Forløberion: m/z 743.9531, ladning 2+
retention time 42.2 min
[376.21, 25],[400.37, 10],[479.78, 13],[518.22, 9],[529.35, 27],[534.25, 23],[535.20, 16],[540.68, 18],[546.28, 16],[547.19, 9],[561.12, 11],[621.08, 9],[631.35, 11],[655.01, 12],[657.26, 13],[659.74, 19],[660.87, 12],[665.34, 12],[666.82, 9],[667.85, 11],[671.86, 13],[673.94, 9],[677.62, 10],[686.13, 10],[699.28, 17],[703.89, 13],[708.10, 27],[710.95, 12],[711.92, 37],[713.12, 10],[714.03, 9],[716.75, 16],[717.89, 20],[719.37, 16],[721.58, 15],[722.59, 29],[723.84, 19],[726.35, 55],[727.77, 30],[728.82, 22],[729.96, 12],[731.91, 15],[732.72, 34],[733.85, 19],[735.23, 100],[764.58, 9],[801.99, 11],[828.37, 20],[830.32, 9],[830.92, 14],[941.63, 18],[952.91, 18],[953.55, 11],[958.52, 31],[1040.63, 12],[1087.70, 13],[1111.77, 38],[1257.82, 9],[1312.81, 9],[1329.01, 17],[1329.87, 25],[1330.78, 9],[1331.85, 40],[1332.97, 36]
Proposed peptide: [TMT6plex]-GLEQGNLK[Acetyl]K[TMT6plex] (98%)
Formula: C60[13C]8H117N15[15N]2O19; Calculated mass: 1485.8921 Da; Error: -0.3 ppm; Matched intensity: 27%; Backbone bonds with an ion: 6 of 8; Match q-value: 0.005; Taxon: Homo sapiens; Neutral mass: 1485.892 Da
Ions assigned: {"376.21": "y1", "400.37": "b2", "479.78": "y6^2", "529.35": "b3", "546.28": "y2", "657.26": "b4", "735.23": "prec-H2O^2", "828.37": "b6", "941.63": "b7", "958.52": "y6", "1087.70": "y7", "1111.77": "b8"}

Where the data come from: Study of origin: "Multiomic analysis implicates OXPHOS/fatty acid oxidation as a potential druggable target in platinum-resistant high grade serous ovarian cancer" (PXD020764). Taxonomy: Homo sapiens. Proteolysis: trypsin. Which instrument and fragmentation? Orbitrap Fusion and CID. Fragments were measured at unit resolution, so match them within 0.5 m/z.